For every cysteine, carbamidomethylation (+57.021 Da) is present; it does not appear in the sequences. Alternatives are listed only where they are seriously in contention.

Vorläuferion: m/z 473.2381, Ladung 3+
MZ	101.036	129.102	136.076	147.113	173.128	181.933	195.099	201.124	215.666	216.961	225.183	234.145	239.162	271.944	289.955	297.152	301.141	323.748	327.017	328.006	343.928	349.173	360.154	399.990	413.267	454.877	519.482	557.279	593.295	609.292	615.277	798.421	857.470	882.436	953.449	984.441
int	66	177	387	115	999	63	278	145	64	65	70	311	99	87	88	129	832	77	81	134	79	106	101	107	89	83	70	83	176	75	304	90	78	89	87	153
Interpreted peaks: nothing assigned
Best hit: not identified
Measured neutral mass: 1416.692 Da

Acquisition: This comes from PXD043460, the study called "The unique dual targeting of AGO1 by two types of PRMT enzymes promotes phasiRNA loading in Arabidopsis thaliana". Sample source (organism): Arabidopsis thaliana. For digestion, trypsin was used. MS/MS acquired on Q Exactive.